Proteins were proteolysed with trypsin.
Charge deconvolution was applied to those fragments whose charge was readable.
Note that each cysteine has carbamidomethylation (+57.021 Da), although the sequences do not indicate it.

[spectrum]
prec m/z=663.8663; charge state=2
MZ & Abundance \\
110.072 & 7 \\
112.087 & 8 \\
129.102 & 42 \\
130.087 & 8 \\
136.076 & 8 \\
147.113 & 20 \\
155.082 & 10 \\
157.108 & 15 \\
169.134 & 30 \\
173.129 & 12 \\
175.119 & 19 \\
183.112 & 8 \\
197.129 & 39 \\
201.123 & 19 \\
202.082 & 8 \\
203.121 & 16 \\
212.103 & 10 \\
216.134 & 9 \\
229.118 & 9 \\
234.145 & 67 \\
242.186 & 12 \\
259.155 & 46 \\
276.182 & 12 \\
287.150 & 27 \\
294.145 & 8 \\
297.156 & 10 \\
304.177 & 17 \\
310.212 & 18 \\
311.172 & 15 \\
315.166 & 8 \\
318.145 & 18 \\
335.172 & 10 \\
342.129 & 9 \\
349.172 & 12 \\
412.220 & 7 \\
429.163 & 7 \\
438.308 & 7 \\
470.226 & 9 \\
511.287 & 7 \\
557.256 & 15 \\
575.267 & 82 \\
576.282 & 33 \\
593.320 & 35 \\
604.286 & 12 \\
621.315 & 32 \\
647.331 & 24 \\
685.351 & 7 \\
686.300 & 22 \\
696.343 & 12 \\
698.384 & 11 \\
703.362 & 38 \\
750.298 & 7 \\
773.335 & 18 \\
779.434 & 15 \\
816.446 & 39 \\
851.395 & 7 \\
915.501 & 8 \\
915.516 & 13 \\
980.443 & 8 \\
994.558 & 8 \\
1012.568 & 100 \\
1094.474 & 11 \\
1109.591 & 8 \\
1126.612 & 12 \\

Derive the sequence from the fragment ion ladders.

Taking the precursor at m/z 663.8663 with its charge of 2+, we get a neutral mass of 1325.718 Da.

Start at 19.018 (water plus a proton) and follow the y series from the C-terminus:
y1 147.113: +128.095 = K
y2 234.145: +87.032 = S
y3 349.172: +115.027 = D
y5 575.267: +226.095 = a gap, perhaps E + P
y6 703.362: +128.095 = K
y7 816.446: +113.084 = L/I
y8 915.516: +99.070 = V
y9 1012.568: +97.052 = P
y10 1126.612: +114.044 = N
What is left from the last y ion to MH+: 200.11 = a gap, perhaps L/I + S, or T + V

b series | from N-terminus | start H+ (1.007):
b2 201.123: +200.116 = a gap, perhaps L/I + S, or T + V
b3 315.166: +114.043 = N
b4 412.220: +97.054 = P
b5 511.287: +99.067 = V

Reading, N- to C-terminus: [200.116]NPVLK[226.095]DSK (unresolved stretches are given as masses). L = Leu or Ile.

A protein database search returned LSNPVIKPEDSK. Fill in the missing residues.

LS weighs 200.116, for the gap of 200.116.
PE weighs 226.095, for the gap of 226.095.
Calculated mass 1325.719 Da; observed 1325.718 Da.

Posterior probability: 99%
Interpreted peaks:
mz,ion
147.113,y1
234.145,y2
349.172,y3
575.267,y5
703.362,y6
816.446,y7
915.516,y8
1012.568,y9
1126.612,y10
201.123,b2
315.166,b3
412.220,b4
511.287,b5
129.102,y1-H2O
130.087,y1-NH3
216.134,y2-H2O
557.256,y5-H2O
685.351,y6-H2O
994.558,y9-H2O
1109.591,y10-NH3
183.112,b2-H2O
297.156,b3-H2O
173.129,a2
169.134,int PV-CO
197.129,int PV
202.082,int SN
212.103,int NP
242.186,int IK
310.212,int PVI
311.172,int NPV
342.129,int PED
429.163,int PEDS
438.308,int PVIK
470.226,int KPED